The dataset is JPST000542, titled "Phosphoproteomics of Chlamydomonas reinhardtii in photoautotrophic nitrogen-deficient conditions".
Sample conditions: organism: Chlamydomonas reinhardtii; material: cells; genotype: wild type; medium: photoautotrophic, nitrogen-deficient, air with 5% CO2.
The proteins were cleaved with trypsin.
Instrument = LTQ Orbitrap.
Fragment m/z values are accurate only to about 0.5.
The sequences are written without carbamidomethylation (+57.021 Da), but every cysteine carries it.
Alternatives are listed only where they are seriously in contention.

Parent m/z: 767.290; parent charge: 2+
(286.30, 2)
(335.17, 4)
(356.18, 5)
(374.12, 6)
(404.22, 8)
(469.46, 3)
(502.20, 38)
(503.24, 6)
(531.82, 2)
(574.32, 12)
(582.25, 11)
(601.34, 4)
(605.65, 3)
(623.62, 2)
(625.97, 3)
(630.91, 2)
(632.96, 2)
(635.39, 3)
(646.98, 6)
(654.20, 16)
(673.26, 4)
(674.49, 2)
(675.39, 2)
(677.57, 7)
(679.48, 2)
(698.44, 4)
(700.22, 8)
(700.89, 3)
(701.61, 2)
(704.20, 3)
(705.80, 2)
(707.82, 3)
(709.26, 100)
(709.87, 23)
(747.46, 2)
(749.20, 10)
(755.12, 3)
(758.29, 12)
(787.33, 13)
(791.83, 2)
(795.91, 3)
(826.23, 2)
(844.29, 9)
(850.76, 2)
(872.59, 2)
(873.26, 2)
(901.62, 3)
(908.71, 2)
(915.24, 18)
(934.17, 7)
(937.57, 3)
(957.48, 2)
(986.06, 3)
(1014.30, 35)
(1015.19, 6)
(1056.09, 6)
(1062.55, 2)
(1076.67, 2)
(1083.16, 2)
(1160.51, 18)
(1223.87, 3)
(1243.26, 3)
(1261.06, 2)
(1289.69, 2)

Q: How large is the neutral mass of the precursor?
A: 1532.565 Da, where the mass equals 2 times (m/z − 1.00728).

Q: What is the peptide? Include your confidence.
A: EPM[+15.9949]PEFDAVS[+79.9663]CR
How sure: 99%

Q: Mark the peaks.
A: 335.17 (y2 +CR) | 502.20 (y3 +S[+79.9663]) | 601.34 (y4 +V) | 787.33 (y6 +DA) | 1160.51 (y9 +PEF) | 374.12 (b3 +EPM[+15.9949]) | 404.22 (y3-H3PO4) | 503.24 (y4-H3PO4) | 574.32 (y5-H3PO4) | 1062.55 (y9-H3PO4) | 531.82 (y9-H3PO4(2+)) | 356.18 (b3-H2O) | 582.25 (b5-H2O) | 844.29 (b7-H2O) | 654.20 (y10(2+) or y5-H2O) | 758.29 (p-H2O(2+))

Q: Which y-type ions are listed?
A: y2, y3, y4, y6 and y9.

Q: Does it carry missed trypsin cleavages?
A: It has none.